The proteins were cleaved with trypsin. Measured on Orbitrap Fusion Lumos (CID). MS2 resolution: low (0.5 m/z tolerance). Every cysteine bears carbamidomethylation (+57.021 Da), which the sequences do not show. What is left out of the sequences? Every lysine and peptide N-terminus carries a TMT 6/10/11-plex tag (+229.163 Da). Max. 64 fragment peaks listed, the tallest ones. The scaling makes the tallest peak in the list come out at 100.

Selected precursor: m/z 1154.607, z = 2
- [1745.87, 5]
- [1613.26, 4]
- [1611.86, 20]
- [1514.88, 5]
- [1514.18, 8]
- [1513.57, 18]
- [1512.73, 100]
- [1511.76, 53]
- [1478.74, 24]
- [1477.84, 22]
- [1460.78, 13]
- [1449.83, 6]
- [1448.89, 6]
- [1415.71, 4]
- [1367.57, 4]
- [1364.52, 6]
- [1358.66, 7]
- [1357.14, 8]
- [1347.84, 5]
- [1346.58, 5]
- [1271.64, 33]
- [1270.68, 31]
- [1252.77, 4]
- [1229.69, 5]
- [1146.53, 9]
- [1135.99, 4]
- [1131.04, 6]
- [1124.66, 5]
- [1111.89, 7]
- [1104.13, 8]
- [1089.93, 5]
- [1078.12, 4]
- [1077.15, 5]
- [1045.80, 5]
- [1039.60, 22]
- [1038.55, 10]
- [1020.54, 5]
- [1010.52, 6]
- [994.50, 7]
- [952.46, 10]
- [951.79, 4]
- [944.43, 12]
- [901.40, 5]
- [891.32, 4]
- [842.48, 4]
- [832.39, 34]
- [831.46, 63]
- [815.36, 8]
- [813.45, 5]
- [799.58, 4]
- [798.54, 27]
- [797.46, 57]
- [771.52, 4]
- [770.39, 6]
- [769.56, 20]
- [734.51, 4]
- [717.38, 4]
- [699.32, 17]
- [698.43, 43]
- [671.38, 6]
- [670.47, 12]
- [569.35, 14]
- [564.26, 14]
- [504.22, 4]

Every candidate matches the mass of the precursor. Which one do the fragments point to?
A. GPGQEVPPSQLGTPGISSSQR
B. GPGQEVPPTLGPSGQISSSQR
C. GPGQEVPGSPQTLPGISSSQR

(C)

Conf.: secure, 99%
Labelled peaks: y8 = 831.46, b6 = 797.46, y15 = 1511.76, b5 = 698.43, y8 M+1 = 832.39, y12 = 1270.68, b6 M+1 = 798.54, b13 M+1 = 1478.74, b13 = 1477.84, a6 = 769.56, b5 M+1 = 699.32, b4 = 569.35, y5 = 564.26, b13-NH3 = 1460.78, y9 = 944.43, a5 or y13-H2O^2 = 670.47, b9 = 1038.55, prec-NH3^2 = 1146.53, a9 = 1010.52, a13 = 1449.83, b9-H2O = 1020.54, y8-H2O = 813.45, y7 = 734.51, y12-H2O = 1252.77, y7-NH3 = 717.38